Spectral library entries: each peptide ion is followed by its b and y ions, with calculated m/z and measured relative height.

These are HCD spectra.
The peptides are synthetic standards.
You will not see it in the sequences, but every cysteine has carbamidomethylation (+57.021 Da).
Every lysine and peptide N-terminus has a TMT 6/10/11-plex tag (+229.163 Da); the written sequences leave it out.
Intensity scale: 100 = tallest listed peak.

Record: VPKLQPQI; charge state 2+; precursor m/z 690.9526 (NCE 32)
260.160: I = 4 <y2+>
329.239: I = 71 <b1+>
357.213: I = 40 <y3+>
448.820: I = 11 <b4++>
485.272: I = 2 <y4+>
512.850: I = 100 <b5++>
526.837: I = 6 <y7++>
561.376: I = 5 <b6++>
625.405: I = 44 <b7++>
783.549: I = 3 <b3+>
896.633: I = 5 <b4+>
1024.692: I = 17 <b5+>
1052.667: I = 38 <y7+>

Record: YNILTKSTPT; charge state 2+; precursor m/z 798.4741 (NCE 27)
217.118: I = 4 <y2+>
393.234: I = 6 <b1+>
507.276: I = 5 <b2+>
596.379: I = 12 <b6++>
620.361: I = 7 <b3+>
639.895: I = 14 <b7++>
690.419: I = 100 <b8++>
733.445: I = 7 <b4+>
738.945: I = 2 <b9++>
762.456: I = 4 <y5+>
834.492: I = 4 <b5+>
863.504: I = 7 <y6+>
976.588: I = 9 <y7+>
1089.672: I = 3 <y8+>
1203.715: I = 8 <y9+>
1278.782: I = 2 <b7+>
1379.830: I = 3 <b8+>

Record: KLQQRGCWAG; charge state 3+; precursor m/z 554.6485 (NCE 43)
147.076: I = 46 <y2+>
294.218: I = 68 <b1++>
333.156: I = 10 <y3+>
350.760: I = 52 <b2++>
414.789: I = 100 <b3++>
478.818: I = 64 <b4++>
556.869: I = 12 <b5++>
585.380: I = 56 <b6++>
587.428: I = 22 <b1+>
665.395: I = 50 <b7++>
700.512: I = 8 <b2+>
706.309: I = 16 <y6+>
758.435: I = 8 <b8++>
828.571: I = 16 <b3+>
834.368: I = 16 <y7+>
956.629: I = 10 <b4+>
962.426: I = 20 <y8+>
1075.510: I = 36 <y9+>

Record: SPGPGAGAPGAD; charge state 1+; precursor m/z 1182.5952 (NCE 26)
317.202: I = 6 <b1+>
359.156: I = 3 <y4+>
471.276: I = 5 <b3+>
625.351: I = 4 <b5+>
696.388: I = 13 <b6+>
712.326: I = 11 <y9+>
753.409: I = 12 <b7+>
769.348: I = 2 <y10+>
824.446: I = 76 <b8+>
866.400: I = 100 <y11+>
921.499: I = 2 <b9+>
978.521: I = 3 <b10+>
1049.558: I = 20 <b11+>

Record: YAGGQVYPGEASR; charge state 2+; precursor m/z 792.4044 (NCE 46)
175.119: I = 89 <y1+>
262.151: I = 17 <y2+>
333.188: I = 59 <y3+>
393.234: I = 87 <b1+>
462.231: I = 5 <y4+>
464.271: I = 32 <b2+>
519.252: I = 7 <y5+>
521.292: I = 27 <b3+>
578.314: I = 42 <b4+>
616.305: I = 37 <y6+>
706.372: I = 100 <b5+>
779.368: I = 11 <y7+>
805.441: I = 23 <b6+>
878.437: I = 5 <y8+>
968.504: I = 4 <b7+>
1006.495: I = 1 <y9+>
1063.517: I = 2 <y10+>
1120.538: I = 6 <y11+>
1191.575: I = 7 <y12+>

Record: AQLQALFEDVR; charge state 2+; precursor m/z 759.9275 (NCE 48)
175.119: I = 47 <y1+>
274.187: I = 100 <y2+>
301.207: I = 31 <b1+>
389.214: I = 5 <y3+>
429.266: I = 44 <b2+>
542.350: I = 16 <b3+>
665.325: I = 1 <y5+>
670.409: I = 21 <b4+>
741.446: I = 13 <b5+>
849.446: I = 1 <y7+>
854.530: I = 3 <b6+>

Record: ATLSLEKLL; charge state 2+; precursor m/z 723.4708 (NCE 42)
301.207: I = 98 <b1+>
402.255: I = 100 <b2+>
515.339: I = 63 <b3+>
601.381: I = 59 <b7++>
602.371: I = 89 <b4+>
602.444: I = 29 <y3+>
657.924: I = 19 <b8++>
715.455: I = 48 <b5+>
731.486: I = 31 <y4+>
844.498: I = 58 <b6+>
931.603: I = 30 <y6+>
1145.734: I = 15 <y8+>